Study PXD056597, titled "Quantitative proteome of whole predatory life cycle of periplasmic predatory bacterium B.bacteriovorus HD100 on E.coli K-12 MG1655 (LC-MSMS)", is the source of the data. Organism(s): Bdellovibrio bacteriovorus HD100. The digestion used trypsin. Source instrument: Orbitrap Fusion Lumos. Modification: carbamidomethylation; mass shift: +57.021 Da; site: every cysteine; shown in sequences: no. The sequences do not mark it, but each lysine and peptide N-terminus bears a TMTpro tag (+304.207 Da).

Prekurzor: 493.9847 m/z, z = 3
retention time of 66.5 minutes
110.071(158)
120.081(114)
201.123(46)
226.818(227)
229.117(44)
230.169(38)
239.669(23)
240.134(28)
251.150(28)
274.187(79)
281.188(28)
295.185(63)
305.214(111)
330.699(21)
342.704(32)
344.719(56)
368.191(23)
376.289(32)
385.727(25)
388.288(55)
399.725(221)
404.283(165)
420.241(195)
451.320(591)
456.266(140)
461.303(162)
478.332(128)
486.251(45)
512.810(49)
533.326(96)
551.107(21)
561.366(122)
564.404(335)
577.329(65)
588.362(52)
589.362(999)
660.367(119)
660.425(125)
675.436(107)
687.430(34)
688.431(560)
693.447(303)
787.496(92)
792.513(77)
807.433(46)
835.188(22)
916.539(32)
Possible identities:
#1 VGQVVELK (99%)
Formula: C55[13C]14H120N12[15N]4O18; Calculated mass: 1478.9318 Da; Error: +0.3 ppm; Cleavages seen: 7 of 7; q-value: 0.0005; Measured neutral mass: 1478.932 Da; Stretches of unproven order: none
Peaks accounted for:
* 589.362 = b3
* 451.320 = y1
* 688.431 = b4
* 564.404 = y2
* 693.447 = y3
* 404.283 = b1
* 461.303 = b2
* 561.366 = a3
* 305.214 = intact tag
* 675.436 = y3-H2O
* 787.496 = b5
* 792.513 = y4
* 201.123 = int(VE-CO)
* 229.117 = int(VE)
* 916.539 = b6
* 376.289 = a1